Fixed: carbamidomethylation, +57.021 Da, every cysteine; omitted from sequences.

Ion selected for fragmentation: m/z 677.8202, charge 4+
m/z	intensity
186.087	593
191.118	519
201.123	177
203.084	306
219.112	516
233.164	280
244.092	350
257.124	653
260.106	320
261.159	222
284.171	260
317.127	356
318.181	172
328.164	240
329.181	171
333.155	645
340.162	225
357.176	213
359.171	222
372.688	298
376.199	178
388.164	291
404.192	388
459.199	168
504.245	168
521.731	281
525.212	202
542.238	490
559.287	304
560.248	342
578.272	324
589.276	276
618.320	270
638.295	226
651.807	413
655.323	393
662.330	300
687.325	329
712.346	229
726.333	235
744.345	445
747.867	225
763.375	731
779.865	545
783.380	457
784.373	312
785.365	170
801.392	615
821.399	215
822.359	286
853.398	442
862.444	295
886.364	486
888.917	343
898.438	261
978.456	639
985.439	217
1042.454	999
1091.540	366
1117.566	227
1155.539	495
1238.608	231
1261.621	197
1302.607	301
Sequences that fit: {"MANAATIAGMAFANAFLGVCHSM[Oxidation]AHK": "99%"}
Formula: C116H182N34O33S4
Mass error: +0.9 ppm
Bonds covered: 19 of 25
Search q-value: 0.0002
Observed mass: 2707.252 Da
Order taken from the database: M1-A2, I7-G9, S22-A24, H25-K26
Explained peaks:
- y(2), 284.17
- y(5), 589.28
- y(6), 726.33
- y(7), 886.36
- y(8), 985.44
- y(9), 1042.45
- y(9)(2+), 521.73
- y(10), 1155.54
- y(10)(2+), 578.27
- y(11), 1302.61
- y(11)(2+), 651.81
- y(12)(2+), 687.33
- y(13)(2+), 744.35
- y(14)(2+), 779.87
- y(15)(2+), 853.40
- y(16)(2+), 888.92
- b(2), 203.08
- b(3), 317.13
- b(4), 388.16
- b(5), 459.20
- b(6), 560.25
- b(9), 801.39
- y(9)-64, 978.46
- y(10)-64, 1091.54
- y(11)-64, 1238.61
- y(13)-64(2+), 712.35
- y(14)-64(2+), 747.87
- y(15)-64(2+), 821.40
- b(6)-18, 542.24
- b(7)-18, 655.32
- b(9)-18, 783.38
- int(AN), 186.09
- int(AF-28), 191.12
- int(AF), 219.11
- int(FL-28), 233.16
- int(ANA), 257.12
- int(VC), 260.11
- int(FL), 261.16
- int(FLG), 318.18
- int(ANAA), 328.16
- int(FAN), 333.16
- int(AFAN), 404.19

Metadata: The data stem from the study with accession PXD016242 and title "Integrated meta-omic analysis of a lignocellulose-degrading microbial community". Sample details: organism: SEM1b microbial consortium (Ruminiclostridium thermocellum, Coprothermobacter proteolyticus, Methanothermobacter thermautotrophicus and others); material: cells from culture; medium: spruce cellulose medium; time: 18 h. The peptides come from proteins digested with trypsin. Spectra were acquired by HCD fragmentation; the instrument was Q Exactive.